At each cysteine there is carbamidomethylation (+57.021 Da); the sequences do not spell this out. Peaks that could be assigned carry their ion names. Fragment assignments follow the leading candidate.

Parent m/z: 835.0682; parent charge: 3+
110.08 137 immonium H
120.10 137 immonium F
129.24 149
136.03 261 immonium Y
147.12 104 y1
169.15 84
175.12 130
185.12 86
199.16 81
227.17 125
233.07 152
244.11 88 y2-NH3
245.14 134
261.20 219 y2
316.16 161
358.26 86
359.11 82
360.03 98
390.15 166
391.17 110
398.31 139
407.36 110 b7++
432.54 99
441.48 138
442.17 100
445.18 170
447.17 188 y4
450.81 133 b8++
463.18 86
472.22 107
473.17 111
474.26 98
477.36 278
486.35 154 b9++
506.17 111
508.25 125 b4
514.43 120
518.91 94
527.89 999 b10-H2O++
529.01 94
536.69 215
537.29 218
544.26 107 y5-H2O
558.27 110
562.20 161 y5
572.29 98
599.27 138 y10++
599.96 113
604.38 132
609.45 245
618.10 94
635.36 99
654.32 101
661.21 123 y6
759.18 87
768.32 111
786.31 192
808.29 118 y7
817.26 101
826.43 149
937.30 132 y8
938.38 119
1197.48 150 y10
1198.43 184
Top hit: RTLHFGTSATYAPYEFVDADNK
Confidence: 0.99
Chemical formula: C113H163N29O36
Error: +0.5 ppm
Matched intensity: 38%
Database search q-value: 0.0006

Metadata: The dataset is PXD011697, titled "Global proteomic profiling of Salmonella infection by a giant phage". Organism: Salmonella phage SPN3US. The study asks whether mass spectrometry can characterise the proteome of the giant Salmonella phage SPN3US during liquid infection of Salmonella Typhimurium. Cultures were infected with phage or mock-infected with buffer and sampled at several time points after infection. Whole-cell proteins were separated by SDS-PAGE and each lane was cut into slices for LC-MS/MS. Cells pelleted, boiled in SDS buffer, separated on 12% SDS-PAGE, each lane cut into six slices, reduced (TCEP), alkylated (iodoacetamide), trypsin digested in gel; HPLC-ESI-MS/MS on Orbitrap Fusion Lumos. Conditions of this sample: material: cells; medium: M9CA medium with glucose. Proteolysis was carried out with trypsin. Instrument used: Orbitrap Fusion Lumos. Fragments were measured at unit resolution, so match them within 0.5 m/z.